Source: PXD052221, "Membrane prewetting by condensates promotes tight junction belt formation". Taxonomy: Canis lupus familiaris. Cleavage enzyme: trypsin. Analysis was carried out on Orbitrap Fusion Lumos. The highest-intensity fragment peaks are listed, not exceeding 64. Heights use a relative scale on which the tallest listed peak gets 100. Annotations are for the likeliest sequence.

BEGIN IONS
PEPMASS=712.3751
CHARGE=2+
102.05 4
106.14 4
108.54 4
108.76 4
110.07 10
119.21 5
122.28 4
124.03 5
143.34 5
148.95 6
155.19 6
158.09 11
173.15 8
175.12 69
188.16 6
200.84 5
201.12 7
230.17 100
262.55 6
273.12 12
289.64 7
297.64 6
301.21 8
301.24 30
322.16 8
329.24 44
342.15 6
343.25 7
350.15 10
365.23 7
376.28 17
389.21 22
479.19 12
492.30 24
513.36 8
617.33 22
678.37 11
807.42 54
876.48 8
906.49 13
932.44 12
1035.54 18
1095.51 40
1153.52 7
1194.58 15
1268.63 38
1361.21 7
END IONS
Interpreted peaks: 175.12 [y1], 389.21 [y3], 617.33 [y5], 932.44 [y7], 1095.51 [y8], 329.24 [b1], 492.30 [b2], 678.37 [b3], 807.42 [b4], 906.49 [b5], 1035.54 [b6], 158.09 [y1-NH3], 273.12 [y2-NH3], 301.24 [a1], 322.16 [internal YW-CO], 350.15 [internal YW], 479.19 [internal YWE], 102.05 [immonium E], 230.17 [intact tag]
Candidate peptides:
  [TMT6plex]-VYWEVEVDR | 99%
Modified residues: a TMT 6/10/11-plex tag on the N-terminus; Calculated mass: 1422.7346 Da; Share of listed intensity explained: 70%; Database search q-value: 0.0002; Neutral mass: 1422.736 Da; Order taken from the database: V7-D8